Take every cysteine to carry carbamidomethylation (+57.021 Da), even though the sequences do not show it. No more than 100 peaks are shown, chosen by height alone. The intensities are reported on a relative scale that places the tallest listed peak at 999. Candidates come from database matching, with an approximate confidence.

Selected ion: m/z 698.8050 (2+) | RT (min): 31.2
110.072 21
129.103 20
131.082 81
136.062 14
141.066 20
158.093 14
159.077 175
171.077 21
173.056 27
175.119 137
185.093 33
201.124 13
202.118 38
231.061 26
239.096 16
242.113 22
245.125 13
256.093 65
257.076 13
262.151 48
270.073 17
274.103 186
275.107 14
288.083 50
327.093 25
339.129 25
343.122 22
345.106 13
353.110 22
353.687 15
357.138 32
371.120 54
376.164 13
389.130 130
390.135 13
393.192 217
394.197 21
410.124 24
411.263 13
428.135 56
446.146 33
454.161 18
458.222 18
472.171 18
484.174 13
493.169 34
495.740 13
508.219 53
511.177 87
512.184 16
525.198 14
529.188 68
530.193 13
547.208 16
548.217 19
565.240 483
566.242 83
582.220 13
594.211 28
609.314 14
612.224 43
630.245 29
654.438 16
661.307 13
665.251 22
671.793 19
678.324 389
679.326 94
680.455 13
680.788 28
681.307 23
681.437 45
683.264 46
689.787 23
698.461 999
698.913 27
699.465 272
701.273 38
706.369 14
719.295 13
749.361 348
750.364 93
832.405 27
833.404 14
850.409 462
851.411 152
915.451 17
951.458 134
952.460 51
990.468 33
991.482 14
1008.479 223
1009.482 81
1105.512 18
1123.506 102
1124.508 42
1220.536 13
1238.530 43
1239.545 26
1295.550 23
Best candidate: TGDDGTTALGDMSR - very strong
PTMs: none; Formula: C53H89N17O25S; Precursor error: +1.3 ppm; Intensity explained: 64%
Matched peaks:
175.119 → y1
262.151 → y2
393.192 → y3
508.219 → y4
565.240 → y5
678.324 → y6
749.361 → y7
850.409 → y8
951.458 → y9
1008.479 → y10
1123.506 → y11
1238.530 → y12
1295.550 → y13
159.077 → b2
274.103 → b3
389.130 → b4
158.093 → y1-NH3
245.125 → y2-NH3
376.164 → y3-NH3
548.217 → y5-NH3
832.405 → y8-H2O
990.468 → y10-H2O
495.740 → y10-H2O++
141.066 → b2-H2O
256.093 → b3-H2O
371.120 → b4-H2O
529.188 → b6-H2O
701.273 → b8-H2O
131.082 → a2
173.056 → internal GD
231.061 → internal DD
288.083 → internal GDD
345.106 → internal GDDG
275.107 → b3 M+1
390.135 → b4 M+1
394.197 → y3 M+1
530.193 → b6-H2O M+1
566.242 → y5 M+1
679.326 → y6 M+1
750.364 → y7 M+1
833.404 → y8-H2O M+1
851.411 → y8 M+1
952.460 → y9 M+1
1009.482 → y10 M+1
1124.508 → y11 M+1

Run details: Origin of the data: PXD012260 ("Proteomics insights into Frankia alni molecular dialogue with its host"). Organism: Frankia alni ACN14a. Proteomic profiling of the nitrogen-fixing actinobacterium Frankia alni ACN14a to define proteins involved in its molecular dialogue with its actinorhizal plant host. Recorded for this sample: strain: ACN14a. Digested with trypsin. These spectra were measured on Q Exactive.